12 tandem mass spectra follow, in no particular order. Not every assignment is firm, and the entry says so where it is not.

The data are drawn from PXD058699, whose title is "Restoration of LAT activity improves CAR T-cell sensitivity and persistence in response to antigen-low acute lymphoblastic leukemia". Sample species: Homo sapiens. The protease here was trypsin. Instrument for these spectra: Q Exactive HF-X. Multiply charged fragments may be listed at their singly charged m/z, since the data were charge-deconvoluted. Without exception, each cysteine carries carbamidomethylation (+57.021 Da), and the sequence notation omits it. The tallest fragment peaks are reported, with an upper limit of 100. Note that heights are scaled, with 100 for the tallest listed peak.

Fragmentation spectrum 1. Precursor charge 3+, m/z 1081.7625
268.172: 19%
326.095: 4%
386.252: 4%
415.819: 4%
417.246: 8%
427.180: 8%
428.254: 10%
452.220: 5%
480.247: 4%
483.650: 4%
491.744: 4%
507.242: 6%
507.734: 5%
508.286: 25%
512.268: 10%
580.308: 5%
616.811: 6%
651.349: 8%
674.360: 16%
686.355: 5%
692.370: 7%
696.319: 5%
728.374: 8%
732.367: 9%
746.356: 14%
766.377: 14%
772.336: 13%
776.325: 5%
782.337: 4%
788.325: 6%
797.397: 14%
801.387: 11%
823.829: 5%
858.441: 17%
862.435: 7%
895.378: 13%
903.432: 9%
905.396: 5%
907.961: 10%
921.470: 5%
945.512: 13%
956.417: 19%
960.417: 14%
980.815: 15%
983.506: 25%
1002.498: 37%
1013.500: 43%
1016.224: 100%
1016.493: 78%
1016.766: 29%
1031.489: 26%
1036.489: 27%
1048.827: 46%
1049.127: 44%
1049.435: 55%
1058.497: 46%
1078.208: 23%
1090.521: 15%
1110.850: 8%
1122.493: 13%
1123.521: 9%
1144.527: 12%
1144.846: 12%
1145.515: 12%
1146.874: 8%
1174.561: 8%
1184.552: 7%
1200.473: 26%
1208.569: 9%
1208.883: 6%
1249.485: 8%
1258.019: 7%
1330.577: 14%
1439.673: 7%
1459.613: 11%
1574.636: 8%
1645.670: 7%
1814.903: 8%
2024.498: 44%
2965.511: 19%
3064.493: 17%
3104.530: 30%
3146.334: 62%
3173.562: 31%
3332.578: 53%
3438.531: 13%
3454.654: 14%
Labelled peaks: 417.25 y3 | 428.25 b4 | 452.22 y7^2 | 507.24 y8-H2O^2 | 507.73 y8-NH3^2 | 580.31 y4 | 651.35 y5 | 746.36 b7 | 766.38 y6 | 903.43 y7 | 1013.50 y8-H2O | 1031.49 y8 | 1144.53 b11-CH4SO | 1200.47 y20-H3PO4^2 | 1249.49 y20^2 | 1459.61 y12-H3PO4 | 1574.64 y13-H3PO4 | 1645.67 y14-H3PO4
Peptide candidates:
#1 GLKEGM(+15.99)NPSYDEYADS(+79.97)DEDQHDAYLER (fairly confident)
Organism: Homo sapiens

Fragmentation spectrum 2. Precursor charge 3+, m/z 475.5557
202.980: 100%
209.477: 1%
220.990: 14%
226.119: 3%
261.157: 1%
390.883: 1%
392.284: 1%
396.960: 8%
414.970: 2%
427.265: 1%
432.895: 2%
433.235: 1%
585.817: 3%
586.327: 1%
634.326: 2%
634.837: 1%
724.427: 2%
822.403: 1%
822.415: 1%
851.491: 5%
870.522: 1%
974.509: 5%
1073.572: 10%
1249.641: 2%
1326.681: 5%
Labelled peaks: 261.16 y2 | 390.88 y11^3 | 433.24 y4 | 585.82 y11^2 | 974.51 y9 | 1073.57 y10
Peptide candidates:
#1 SS(+79.97)PVNRPSSATNK (leaning)
#2 S(+79.97)SPVNRPSSATNK (doubtful)
The fragments leave the site open.
Organism: Homo sapiens

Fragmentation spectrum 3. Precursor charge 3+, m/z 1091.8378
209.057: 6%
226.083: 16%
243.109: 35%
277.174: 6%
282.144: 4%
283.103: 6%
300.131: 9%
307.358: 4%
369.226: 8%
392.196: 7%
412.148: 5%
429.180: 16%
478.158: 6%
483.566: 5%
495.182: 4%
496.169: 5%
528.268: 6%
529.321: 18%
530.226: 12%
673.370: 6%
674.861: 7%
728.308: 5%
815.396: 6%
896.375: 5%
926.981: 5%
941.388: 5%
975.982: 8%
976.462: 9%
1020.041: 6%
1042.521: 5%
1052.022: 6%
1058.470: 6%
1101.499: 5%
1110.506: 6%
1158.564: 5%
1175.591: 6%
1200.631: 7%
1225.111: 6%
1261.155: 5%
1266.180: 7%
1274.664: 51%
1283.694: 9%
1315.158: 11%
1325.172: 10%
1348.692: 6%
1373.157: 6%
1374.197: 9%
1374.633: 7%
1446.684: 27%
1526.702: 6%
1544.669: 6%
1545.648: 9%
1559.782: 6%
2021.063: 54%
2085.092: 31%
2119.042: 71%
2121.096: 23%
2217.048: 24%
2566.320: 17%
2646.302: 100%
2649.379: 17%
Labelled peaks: 226.08 b2-NH3 | 243.11 b2 | 283.10 b3-NH3 | 300.13 b3 | 412.15 b4-NH3 | 429.18 b4 | 528.27 internal PTTEV | 529.32 y4 | 530.23 b5 | 728.31 b7 | 941.39 b9-NH3 | 975.98 y17-H3PO4^2 | 976.46 y16^2 | 1158.56 y20^2 | 1374.20 y25-H3PO4^2 | 1446.68 y13-H3PO4 | 1544.67 y13 | 1559.78 y14-H3PO4 | 2119.04 y19-H3PO4 | 2217.05 y19 | 2646.30 y24-H3PO4
Peptide candidates:
#1 NQGETPTTEVPAPFFLPASLS(+79.97)ANNT(+79.97)PTRR (tentative)
#2 NQGETPTTEVPAPFFLPAS(+79.97)LSANNT(+79.97)PTRR (doubtful)
#3 NQGETPTTEVPAPFFLPAS(+79.97)LS(+79.97)ANNTPTRR (doubtful)
The fragments leave the site open.
Organism: Homo sapiens

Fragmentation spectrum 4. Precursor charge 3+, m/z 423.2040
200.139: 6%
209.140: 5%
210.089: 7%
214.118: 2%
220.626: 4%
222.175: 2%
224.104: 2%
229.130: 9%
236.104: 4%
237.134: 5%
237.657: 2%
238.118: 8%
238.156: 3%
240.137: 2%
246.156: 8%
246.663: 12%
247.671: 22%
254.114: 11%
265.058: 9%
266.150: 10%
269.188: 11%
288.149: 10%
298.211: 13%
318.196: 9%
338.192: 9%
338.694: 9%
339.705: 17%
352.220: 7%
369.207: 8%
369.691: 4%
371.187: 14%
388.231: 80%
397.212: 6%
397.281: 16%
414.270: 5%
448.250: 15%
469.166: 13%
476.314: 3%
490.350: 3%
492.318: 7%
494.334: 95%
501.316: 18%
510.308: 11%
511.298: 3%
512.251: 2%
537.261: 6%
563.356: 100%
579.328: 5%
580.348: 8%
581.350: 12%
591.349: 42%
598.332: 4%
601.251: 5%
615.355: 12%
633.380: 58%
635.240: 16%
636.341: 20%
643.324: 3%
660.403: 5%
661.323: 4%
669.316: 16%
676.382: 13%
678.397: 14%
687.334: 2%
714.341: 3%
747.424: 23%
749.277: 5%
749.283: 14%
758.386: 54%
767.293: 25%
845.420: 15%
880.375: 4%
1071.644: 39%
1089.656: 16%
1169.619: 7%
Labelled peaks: 214.12 internal AAA | 229.13 y2-NH3 | 246.16 y2 | 288.15 b2 | 371.19 b3-H3PO4 | 388.23 y4 | 469.17 b3 | 501.32 y5 | 598.33 y6-NH3 | 615.36 y6 | 635.24 b5-H2O | 669.32 b6-H3PO4 | 749.28 b6-H2O | 767.29 b6 | 880.38 b7
Peptide candidates:
#1 MRT(+79.97)PSNLAAAR (confident)
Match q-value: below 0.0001
Organism: Homo sapiens

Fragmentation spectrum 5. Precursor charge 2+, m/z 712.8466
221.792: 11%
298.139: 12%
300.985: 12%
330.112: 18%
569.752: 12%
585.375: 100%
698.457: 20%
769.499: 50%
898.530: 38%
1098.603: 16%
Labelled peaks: 298.14 b3-H3PO4 | 585.38 y5 | 698.46 y6 | 769.50 y7 | 898.53 y8 | 1098.60 y10-H3PO4
Peptide candidates:
#1 VES(+79.97)MEALPILSR (confident)
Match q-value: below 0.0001
Organism: Homo sapiens

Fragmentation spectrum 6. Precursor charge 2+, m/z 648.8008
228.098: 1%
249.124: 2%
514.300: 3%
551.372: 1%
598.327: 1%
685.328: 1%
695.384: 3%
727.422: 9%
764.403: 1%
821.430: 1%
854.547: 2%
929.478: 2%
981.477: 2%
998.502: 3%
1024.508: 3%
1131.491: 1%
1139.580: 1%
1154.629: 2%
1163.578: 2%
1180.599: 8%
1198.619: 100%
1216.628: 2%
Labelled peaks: 514.30 y4 | 685.33 b7-H3PO4 | 727.42 y6 | 929.48 y8 | 998.50 y9-H3PO4 | 1024.51 b10-H3PO4
Peptide candidates:
#1 SIS(+79.97)SDGRPLER (tentative)
#2 S(+79.97)ISSDGRPLER (tentative)
The fragments leave the site open.
Organism: Homo sapiens

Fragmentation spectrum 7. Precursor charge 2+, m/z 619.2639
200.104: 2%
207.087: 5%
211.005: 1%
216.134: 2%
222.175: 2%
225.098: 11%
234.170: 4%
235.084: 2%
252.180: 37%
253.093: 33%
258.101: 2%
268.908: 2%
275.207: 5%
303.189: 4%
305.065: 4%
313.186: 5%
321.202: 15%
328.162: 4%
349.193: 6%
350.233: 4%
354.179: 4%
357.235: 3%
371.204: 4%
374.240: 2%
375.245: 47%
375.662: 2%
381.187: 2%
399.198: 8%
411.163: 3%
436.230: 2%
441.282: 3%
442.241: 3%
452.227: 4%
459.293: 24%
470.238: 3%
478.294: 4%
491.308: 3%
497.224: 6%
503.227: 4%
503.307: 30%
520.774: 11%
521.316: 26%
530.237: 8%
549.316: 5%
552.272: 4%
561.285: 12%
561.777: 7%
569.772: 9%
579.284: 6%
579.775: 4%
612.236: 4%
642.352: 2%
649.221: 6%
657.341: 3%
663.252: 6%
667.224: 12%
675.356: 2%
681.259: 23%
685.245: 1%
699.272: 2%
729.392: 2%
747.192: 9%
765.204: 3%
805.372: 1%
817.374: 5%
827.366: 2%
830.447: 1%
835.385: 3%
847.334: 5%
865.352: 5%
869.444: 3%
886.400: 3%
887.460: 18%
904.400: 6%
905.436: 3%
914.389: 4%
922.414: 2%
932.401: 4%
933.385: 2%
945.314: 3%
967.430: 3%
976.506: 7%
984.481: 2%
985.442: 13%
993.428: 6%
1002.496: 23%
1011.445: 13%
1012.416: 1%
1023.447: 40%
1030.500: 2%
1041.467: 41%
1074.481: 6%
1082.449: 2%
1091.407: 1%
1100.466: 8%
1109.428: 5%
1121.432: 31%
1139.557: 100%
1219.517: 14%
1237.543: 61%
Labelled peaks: 225.10 a2 | 235.08 b2-H2O | 253.09 b2 | 275.21 y2 | 313.19 internal PSK | 411.16 b4 | 441.28 y4-H2O | 459.29 y4 | 497.22 b10-H3PO4^2 | 612.24 b6 | 642.35 y6-H3PO4 | 681.26 b7-H3PO4 | 729.39 y7-H3PO4 | 827.37 y7 | 830.45 y8-H3PO4 | 865.35 b9-H3PO4 | 887.46 y9-H3PO4 | 945.31 b9-H2O | 967.43 y9-H2O | 985.44 y9 | 993.43 b10-H3PO4 | 1002.50 y10-H3PO4 | 1082.45 y10-H2O | 1091.41 b10 | 1100.47 y10
Peptide candidates:
#1 HDGTSNS(+79.97)PSKK (fairly confident)
#2 HDGTSNSPS(+79.97)KK (doubtful)
The fragments leave the site open.
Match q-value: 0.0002
Organism: Homo sapiens

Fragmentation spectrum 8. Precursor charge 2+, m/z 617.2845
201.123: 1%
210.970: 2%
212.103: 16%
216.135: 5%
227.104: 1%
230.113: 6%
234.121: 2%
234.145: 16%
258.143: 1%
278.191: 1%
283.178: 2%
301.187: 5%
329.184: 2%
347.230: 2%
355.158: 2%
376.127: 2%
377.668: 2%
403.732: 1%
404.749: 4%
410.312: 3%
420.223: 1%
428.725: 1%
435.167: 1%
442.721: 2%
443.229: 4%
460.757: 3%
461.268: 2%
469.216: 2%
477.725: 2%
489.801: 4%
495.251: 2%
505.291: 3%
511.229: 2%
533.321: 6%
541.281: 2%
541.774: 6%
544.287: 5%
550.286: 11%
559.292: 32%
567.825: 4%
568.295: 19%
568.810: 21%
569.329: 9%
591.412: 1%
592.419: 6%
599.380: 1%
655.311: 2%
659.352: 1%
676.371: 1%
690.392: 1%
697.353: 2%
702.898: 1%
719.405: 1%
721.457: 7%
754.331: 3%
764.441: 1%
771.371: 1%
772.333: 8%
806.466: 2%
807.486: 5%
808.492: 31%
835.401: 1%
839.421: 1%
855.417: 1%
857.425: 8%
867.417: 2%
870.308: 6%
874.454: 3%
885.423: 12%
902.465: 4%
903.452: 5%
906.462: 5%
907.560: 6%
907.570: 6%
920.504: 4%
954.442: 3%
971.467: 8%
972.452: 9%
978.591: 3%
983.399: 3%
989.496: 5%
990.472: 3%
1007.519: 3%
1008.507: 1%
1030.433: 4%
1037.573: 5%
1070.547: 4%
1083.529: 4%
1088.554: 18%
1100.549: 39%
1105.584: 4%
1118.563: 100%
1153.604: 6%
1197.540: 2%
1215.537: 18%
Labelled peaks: 216.14 y2-H2O | 234.15 y2 | 347.23 y3 | 435.17 b7-H2O^2 | 460.76 y8-H3PO4^2 | 461.27 y4 | 495.25 b9-H3PO4^2 | 568.30 precursor-H3PO4^2 | 764.44 y6 | 870.31 b7-NH3 | 902.47 b8-H3PO4 | 920.50 y8-H3PO4 | 983.40 b8-NH3 | 989.50 b9-H3PO4 | 1007.52 y9-H3PO4
Peptide candidates:
#1 QSSS(+79.97)RFNLSK (tentative)
#2 QSS(+79.97)SRFNLSK (doubtful)
#3 QS(+79.97)SSRFNLSK (doubtful)
The fragments leave the site open.
Organism: Homo sapiens

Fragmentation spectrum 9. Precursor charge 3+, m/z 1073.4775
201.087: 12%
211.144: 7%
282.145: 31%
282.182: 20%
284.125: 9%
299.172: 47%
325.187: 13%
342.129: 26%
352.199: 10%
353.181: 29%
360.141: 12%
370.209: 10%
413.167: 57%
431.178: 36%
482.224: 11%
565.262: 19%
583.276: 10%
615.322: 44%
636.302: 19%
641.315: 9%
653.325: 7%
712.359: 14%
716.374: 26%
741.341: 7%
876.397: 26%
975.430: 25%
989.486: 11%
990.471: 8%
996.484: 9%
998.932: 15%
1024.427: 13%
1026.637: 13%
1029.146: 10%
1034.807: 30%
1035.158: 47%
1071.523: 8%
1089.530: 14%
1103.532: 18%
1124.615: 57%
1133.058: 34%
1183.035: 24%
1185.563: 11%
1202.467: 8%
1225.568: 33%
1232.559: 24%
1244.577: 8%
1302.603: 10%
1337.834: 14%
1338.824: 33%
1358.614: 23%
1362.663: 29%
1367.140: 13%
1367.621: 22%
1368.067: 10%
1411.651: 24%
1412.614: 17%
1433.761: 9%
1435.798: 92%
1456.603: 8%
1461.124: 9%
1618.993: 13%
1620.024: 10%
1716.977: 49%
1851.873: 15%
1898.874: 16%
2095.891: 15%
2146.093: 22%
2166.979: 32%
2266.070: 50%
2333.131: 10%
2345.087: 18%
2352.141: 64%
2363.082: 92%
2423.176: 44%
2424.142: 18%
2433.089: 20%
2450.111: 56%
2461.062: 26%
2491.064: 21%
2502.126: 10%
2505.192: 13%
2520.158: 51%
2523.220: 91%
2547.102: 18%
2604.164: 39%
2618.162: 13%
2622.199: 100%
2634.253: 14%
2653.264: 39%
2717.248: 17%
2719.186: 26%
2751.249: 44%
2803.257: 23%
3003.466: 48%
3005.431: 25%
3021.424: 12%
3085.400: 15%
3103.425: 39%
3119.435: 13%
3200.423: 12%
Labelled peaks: 282.15 b3-NH3 | 299.17 b3 | 352.20 b4-H2O | 353.18 b4-NH3 | 370.21 b4 | 482.22 b5-NH3 | 583.28 b6-NH3 | 615.32 y5 | 653.33 b7-H2O | 716.37 y6 | 741.34 b8-NH3 | 876.40 y7 | 989.49 y8 | 998.93 y17-H3PO4^2 | 1103.53 y9 | 1225.57 y22-H3PO4^2 | 1232.56 y10 | 1358.61 y12-H3PO4 | 1411.65 y26-H3PO4^2 | 1456.60 y12 | 2166.98 y19-H3PO4 | 2363.08 y21-H3PO4 | 2450.11 y22-H3PO4 | 2461.06 y21 | 2622.20 y24-H3PO4 | 2751.25 y25-H3PO4
Peptide candidates:
#1 QGLAETASPVAVSLRS(+79.97)DGS(+79.97)ENLCTPQQSR (tentative)
#2 QGLAETASPVAVS(+79.97)LRSDGS(+79.97)ENLCTPQQSR (tentative)
The fragments leave the site open.
Organism: Homo sapiens

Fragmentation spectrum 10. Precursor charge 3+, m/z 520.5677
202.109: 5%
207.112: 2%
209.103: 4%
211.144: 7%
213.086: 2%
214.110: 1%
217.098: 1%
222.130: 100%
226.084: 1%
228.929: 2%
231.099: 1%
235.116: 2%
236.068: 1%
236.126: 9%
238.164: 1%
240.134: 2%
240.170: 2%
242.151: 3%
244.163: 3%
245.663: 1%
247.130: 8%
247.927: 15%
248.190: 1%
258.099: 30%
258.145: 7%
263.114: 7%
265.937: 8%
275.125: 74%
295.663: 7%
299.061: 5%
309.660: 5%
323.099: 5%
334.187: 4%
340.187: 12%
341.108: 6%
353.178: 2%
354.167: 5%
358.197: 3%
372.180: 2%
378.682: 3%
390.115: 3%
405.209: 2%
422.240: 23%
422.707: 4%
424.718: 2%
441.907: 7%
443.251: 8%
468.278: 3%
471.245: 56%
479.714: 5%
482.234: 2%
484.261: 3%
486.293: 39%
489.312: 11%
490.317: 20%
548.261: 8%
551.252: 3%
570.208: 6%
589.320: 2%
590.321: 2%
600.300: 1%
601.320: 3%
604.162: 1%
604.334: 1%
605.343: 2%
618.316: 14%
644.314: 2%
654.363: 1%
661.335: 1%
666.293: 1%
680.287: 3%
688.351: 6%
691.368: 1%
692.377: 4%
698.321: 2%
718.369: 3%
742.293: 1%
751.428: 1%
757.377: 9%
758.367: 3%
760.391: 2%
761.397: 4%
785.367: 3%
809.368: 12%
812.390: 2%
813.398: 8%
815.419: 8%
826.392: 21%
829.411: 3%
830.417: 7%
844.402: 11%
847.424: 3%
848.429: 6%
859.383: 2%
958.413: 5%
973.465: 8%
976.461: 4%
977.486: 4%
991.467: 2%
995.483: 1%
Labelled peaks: 236.13 b4^2 | 247.13 a2 | 258.15 y2-H2O | 275.13 b2 | 309.66 b5^2 | 334.19 internal HPV | 340.19 internal PLE | 353.18 b6^2 | 354.17 b3-H2O | 372.18 b3 | 422.71 y8-H3PO4^2 | 443.25 a4 | 468.28 y4-H2O | 471.25 b4 | 486.29 y4 | 590.32 a5 | 600.30 b5-H2O | 601.32 y5 | 618.32 b5 | 688.35 y6 | 757.38 y7-H3PO4 | 844.40 y8-H3PO4 | 991.47 y9-H3PO4
Peptide candidates:
#1 HHPVFSS(+79.97)SDPLEK (fairly confident)
#2 HHPVFS(+79.97)SSDPLEK (doubtful)
The fragments leave the site open.
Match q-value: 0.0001
Organism: Homo sapiens

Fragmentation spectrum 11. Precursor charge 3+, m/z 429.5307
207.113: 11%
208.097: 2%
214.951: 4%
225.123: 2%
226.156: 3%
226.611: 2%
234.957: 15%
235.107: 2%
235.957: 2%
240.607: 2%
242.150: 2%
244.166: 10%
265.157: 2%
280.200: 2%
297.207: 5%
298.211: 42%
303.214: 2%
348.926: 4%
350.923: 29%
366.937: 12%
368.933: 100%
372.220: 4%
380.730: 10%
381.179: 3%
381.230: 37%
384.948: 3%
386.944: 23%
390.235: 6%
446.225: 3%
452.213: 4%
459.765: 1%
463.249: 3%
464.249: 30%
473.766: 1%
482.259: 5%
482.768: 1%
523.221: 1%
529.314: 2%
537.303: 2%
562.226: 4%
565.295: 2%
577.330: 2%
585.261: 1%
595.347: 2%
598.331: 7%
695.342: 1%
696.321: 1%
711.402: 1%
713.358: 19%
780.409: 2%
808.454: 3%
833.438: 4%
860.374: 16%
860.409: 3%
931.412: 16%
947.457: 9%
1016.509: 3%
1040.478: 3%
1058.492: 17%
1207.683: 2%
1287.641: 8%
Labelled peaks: 225.12 b2-NH3 | 242.15 b2 | 265.16 y4^2 | 303.21 y2 | 523.22 y8^2 | 529.31 y4 | 562.23 b9-NH3^2 | 598.33 y5-H3PO4 | 713.36 y6-H3PO4 | 947.46 y8-H3PO4
Peptide candidates:
#1 LQSFDS(+79.97)PERK (fairly confident)
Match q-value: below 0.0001
Organism: Homo sapiens

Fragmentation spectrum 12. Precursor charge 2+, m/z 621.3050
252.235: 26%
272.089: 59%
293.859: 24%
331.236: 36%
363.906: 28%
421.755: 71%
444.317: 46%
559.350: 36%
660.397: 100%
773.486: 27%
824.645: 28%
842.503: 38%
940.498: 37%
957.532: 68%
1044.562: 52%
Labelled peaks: 331.24 y3 | 421.76 y8-H3PO4^2 | 444.32 y4 | 559.35 y5 | 660.40 y6 | 773.49 y7 | 842.50 y8-H3PO4 | 957.53 y9-H3PO4 | 1044.56 y10-H3PO4
Peptide candidates:
#1 VSDS(+79.97)LTDLALK (confident)
Organism: Homo sapiens